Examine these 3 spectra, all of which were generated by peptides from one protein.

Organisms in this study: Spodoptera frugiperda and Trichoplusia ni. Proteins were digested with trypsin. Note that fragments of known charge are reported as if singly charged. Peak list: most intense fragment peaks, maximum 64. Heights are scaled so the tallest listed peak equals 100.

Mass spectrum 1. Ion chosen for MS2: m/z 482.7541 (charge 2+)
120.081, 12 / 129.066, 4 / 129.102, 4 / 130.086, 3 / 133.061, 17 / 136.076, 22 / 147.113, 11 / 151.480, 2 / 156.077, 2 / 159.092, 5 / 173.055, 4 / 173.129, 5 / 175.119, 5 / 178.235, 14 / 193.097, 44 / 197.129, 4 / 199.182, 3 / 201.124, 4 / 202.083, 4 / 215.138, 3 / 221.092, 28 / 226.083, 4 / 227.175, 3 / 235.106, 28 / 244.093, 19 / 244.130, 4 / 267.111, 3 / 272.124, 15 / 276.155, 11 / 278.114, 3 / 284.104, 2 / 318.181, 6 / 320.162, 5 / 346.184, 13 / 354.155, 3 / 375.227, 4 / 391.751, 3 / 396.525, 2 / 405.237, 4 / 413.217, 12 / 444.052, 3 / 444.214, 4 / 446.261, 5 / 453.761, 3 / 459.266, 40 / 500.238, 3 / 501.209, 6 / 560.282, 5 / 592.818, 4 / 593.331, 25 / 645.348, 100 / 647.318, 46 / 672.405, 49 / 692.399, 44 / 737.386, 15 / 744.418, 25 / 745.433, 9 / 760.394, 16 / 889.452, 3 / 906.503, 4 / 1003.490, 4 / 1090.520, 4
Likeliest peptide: GYVWINGR
Certainty: very strong
Other contenders: n/a
Peak labels: 136.076: imm(Y), 159.092: imm(W), 175.119: y1, 193.097: a2, 221.092: b2, 320.162: b3, 346.184: y3, 459.266: y4, 645.348: y5, 744.418: y6

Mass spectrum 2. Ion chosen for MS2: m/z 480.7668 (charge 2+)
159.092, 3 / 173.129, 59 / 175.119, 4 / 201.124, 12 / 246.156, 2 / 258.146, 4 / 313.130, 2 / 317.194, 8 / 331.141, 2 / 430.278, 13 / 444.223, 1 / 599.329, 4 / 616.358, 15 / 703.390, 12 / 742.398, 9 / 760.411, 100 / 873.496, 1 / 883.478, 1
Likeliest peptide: SLGSWLAAR
Certainty: very strong
Other contenders: n/a
Peak labels: 159.092: imm(W), 173.129: a2, 175.119: y1, 201.124: b2, 246.156: y2, 258.146: b3, 313.130: internal-GSW-H2O, 317.194: y3, 331.141: internal-GSW, 430.278: y4, 444.223: internal-LGSW, 599.329: y5-NH3, 616.358: y5, 703.390: y6, 742.398: y7-H2O, 760.411: y7, 873.496: y8

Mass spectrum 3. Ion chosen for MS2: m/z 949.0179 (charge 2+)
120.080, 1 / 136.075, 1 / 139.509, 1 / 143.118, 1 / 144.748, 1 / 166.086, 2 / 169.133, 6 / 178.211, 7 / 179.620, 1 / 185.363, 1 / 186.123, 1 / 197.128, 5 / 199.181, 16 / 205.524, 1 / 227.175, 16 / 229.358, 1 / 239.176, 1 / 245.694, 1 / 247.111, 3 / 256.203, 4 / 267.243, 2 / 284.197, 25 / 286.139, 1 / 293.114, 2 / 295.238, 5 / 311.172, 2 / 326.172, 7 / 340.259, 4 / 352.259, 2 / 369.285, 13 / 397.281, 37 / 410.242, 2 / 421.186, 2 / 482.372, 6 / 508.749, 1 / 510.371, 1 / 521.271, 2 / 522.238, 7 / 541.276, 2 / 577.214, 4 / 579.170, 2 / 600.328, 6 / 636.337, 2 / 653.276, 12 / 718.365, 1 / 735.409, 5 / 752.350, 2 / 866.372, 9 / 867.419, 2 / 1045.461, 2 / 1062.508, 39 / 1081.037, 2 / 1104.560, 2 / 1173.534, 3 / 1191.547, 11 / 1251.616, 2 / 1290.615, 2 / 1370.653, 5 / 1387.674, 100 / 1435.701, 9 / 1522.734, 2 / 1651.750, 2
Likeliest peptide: IILGIPVEPVNVMTGC(+57.02)GK
Certainty: very strong
Other contenders: n/a
Peak labels: 169.133: internal-PV-CO, 186.123: y2-H2O, 197.128: internal-PV, 199.181: a2, 227.175: b2, 284.197: internal-ILG, 311.172: internal-PVN, 326.172: internal-PVE, 340.259: b3, 369.285: a4, 397.281: b4, 410.242: internal-PVNV, 421.186: y4, 482.372: a5, 510.371: b5, 522.238: y5, 636.337: internal-PVEPVN, 653.276: y6, 752.350: y7, 1062.508: y10, 1173.534: y11-H2O, 1191.547: y11, 1290.615: y12, 1370.653: y13-NH3, 1387.674: y13

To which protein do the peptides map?
Beta-galactosidase (LOC113504558, A0A7E5WQU6, Trichoplusia ni).